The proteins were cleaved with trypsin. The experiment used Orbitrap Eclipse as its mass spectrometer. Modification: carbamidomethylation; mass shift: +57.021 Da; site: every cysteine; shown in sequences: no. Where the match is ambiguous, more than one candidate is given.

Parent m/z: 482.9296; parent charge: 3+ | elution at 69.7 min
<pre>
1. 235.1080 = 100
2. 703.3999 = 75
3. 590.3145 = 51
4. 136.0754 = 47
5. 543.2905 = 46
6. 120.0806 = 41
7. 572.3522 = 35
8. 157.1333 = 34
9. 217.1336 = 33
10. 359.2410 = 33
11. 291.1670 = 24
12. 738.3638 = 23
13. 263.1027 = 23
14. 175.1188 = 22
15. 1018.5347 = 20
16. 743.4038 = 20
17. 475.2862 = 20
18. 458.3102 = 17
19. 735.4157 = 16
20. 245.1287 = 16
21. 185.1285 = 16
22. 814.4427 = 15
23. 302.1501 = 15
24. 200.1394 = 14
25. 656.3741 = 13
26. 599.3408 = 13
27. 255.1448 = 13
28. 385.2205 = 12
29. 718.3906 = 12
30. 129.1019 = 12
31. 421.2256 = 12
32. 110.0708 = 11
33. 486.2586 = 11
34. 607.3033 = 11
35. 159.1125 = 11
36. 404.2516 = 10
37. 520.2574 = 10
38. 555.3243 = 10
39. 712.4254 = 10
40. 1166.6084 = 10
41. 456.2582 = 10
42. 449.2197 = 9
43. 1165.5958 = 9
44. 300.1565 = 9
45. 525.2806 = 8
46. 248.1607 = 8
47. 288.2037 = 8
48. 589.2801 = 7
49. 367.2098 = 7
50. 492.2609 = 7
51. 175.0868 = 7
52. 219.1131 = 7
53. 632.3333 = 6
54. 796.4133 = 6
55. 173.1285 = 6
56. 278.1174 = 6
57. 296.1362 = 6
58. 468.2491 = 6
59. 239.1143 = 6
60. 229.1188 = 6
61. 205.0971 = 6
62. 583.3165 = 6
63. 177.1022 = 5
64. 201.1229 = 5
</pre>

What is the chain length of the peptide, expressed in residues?
14 residues in total.

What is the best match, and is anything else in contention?
LAPFGFASLSAHTK [0.99]

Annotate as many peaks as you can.
543.2905: y5; 120.0806: immonium F; 157.1333: a2; 1018.5347: y10; 743.4038: y7; 185.1285: b2; 814.4427: y8; 302.1501: PFG internal; 656.3741: y6; 385.2205: y3; 129.1019: y1-18; 110.0708: immonium H; 520.2574: PFGFA internal; 1166.6084: y11 13C; 456.2582: y4; 449.2197: PFGF internal; 1165.5958: y11; 525.2806: y5-18; 248.1607: y2; 367.2098: y3-18; 296.1362: SAH internal
Looks chimeric with: DFLDAIGSK, charge 2, m/z 483.25; its peaks: 263.1027: b2; 291.1670: y3; 404.2516: y4; 475.2862: y5; 590.3145: y6; 703.3999: y7